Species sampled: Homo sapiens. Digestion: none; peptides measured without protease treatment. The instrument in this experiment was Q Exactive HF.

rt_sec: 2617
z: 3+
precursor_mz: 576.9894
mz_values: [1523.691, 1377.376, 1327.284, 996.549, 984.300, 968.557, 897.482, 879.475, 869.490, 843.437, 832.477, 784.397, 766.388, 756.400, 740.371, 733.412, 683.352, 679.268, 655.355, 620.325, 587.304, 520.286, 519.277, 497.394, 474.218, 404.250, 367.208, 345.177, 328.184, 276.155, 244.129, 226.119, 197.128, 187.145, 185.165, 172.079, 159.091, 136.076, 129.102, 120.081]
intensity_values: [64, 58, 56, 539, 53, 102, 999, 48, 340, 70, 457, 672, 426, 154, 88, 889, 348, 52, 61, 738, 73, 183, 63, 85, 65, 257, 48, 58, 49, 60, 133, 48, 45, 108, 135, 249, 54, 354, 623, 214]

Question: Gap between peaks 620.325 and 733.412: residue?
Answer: They sit 113.087 apart, and that matches leucine or isoleucine (L/I) (residue mass 113.084).

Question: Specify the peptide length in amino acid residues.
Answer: Residues: 14.

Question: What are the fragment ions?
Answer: 276.155 is y2, 404.250 is y3, 519.277 is y4, 620.325 is y5, 733.412 is y6, 367.208 is y6^2, 832.477 is y7, 520.286 is b4, 683.352 is b5, 784.397 is b6, 897.482 is b7, 996.549 is b8, 129.102 is y1-H2O, 766.388 is b6-H2O, 879.475 is b7-H2O, 655.355 is a5, 756.400 is a6, 869.490 is a7, 968.557 is a8, 244.129 is int. DK, 345.177 is int. TDK, 474.218 is int. TDKE, 136.076 is immonium Y

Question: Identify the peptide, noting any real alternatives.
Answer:
1. SRYLYTLVITDKEK - 99%

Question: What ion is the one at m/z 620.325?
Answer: The m/z 620.325 peak is y5, meaning the last 5 residues (TDKEK), charge 1+.

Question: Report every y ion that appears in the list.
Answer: y2, y3, y4, y5, y6 and y7.

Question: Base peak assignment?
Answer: For m/z 897.482, the assignment is b7: the first 7 residues (SRYLYTL), charge 1+.

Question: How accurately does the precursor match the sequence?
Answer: The calculated m/z equals 576.9892; accordingly, the error equals +0.3 ppm.